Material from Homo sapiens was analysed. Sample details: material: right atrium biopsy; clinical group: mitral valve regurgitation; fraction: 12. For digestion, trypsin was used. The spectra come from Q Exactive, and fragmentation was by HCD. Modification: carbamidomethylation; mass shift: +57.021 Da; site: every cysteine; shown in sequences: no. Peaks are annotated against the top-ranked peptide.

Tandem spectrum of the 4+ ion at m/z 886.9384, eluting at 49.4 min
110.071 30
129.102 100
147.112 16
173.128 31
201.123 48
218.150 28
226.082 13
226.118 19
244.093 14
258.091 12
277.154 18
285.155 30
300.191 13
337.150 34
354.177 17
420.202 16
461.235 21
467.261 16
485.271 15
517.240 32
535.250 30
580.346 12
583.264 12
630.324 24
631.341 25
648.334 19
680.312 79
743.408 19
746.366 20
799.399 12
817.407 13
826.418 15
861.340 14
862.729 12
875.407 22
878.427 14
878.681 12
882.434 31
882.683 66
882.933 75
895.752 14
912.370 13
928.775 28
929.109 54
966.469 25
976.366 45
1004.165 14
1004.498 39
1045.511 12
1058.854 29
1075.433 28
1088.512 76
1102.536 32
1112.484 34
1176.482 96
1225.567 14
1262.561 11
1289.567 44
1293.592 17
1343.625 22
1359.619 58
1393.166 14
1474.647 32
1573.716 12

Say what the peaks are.
ion	m/z
y1 +K	147.112
y2 +A	218.150
y4 +NE	461.235
y6 +AV	631.341
y7 +D	746.366
y8 +E	875.407
y10 +GL	1045.511
y11 +G	1102.536
y12 +C	1262.561
y13 +P	1359.619
y13^2+	680.312
y20^2+	1088.512
y24^2+	1293.592
y24^3+	862.729
y25^3+ +V	895.752
y26^3+ +V	928.775
y27^3+ +I	966.469
y28^3+ +L	1004.165
b2 +EN	244.093
b4 +KY	535.250
b5 +L	648.334
y1-18	129.102
y2-17	201.123
b2-18	226.082
b3-18	354.177
b4-18	517.240
b5-18	630.324
b6-18	743.408
precursor-18^4+	882.434
precursor-17^4+	882.683
internal PC	258.091
internal YL	277.154
internal AVN	285.155
immonium H	110.071
precursor-17^4+ iso1	882.933
y26^3+ iso1	929.109
y28^3+ iso1	1004.498

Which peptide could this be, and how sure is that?
ENKYLIVVTDGHPLEGYKEPCGGLEDAVNEAK
Probability correct: 99%
Close rivals: none
Further peaks fit a co-eluting peptide: TVVGQITVDM[Oxidation]MYGGMR, charge 2, m/z 887.42; its peaks: b3 300.191, y4 420.202, b5 485.271, y5 583.264, y7 861.340, y8 976.366, y9 1075.433, y10 1176.482, y11 1289.567, y13 1474.647, y14 1573.716